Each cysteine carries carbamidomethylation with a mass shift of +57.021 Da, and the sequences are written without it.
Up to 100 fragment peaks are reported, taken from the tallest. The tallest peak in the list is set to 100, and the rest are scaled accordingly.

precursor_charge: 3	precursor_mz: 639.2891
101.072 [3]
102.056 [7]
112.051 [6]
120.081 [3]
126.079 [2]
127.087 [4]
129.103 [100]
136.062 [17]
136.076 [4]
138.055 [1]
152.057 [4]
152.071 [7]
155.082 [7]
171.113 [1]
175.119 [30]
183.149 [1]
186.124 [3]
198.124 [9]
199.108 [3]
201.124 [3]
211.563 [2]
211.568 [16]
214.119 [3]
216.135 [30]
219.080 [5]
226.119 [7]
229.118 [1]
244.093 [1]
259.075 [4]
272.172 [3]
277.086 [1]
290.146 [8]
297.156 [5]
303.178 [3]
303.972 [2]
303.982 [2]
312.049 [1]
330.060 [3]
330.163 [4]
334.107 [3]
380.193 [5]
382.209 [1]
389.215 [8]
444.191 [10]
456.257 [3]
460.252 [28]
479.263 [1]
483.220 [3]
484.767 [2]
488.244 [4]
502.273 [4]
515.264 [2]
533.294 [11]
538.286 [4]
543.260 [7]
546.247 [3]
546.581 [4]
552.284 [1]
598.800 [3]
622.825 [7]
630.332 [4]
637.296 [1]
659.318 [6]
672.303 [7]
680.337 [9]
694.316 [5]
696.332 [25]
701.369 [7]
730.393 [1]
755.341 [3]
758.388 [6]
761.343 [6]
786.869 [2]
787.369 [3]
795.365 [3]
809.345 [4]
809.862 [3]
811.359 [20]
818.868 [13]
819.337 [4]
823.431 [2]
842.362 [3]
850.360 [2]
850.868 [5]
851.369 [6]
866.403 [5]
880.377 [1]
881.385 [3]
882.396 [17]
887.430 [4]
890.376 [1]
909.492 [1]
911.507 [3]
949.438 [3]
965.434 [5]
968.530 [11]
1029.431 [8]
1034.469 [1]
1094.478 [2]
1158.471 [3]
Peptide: SKPGAAM(+15.99)VEM(+31.99)ADGYAVDR
Match confidence: 50%
Next best: SKP(+15.99)GAAMVEM(+31.99)ADGYAVDR 40%
Too few site-determining ions to place the modification firmly.
Organism: Mus musculus; Observed mass: 1914.845 Da
Ion assignments (best match): 102.056 = imm E; 136.076 = imm Y; 175.119 = y1; 198.124 = b2-18; 199.108 = b2-17; 216.135 = b2; 226.119 = internal PGA; 244.093 = internal ADG; 290.146 = y2; 297.156 = internal PGAA; 330.163 = b7^2; 389.215 = y3; 444.191 = internal PGAAM(+15.99); 460.252 = y4; 543.260 = internal PGAAM(+15.99)V; 659.318 = b7; 680.337 = y6; 730.393 = a8; 758.388 = b8; 795.365 = y7; 818.868 = y16-64^2; 823.431 = b9-64; 842.362 = y16-17^2; 850.868 = y16^2; 851.369 = y16^2+i; 866.403 = y8; 887.430 = b9; 1029.431 = y9; 1158.471 = y10

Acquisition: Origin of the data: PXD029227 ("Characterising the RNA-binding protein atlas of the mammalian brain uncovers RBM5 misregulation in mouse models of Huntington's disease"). The sample was sourced from Mus musculus. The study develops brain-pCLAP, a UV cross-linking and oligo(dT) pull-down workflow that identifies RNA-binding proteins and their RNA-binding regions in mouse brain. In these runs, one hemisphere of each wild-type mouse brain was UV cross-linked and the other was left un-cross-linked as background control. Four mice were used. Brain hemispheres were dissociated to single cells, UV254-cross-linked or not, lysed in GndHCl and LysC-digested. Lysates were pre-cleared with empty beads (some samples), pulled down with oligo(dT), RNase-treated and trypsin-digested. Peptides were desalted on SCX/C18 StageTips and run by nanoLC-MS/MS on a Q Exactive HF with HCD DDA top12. Recorded for this sample: material: brain hemisphere dissociated cells; genotype: wild type (R6/2 littermate); treatment: UV cross-linked (254 nm); extract: oligo(dT) pull-down of RNA-bound peptides; method: Q Exactive HF, C18 nanoLC, DDA. Proteolytic enzyme: trypsin. Fragmentation method: HCD.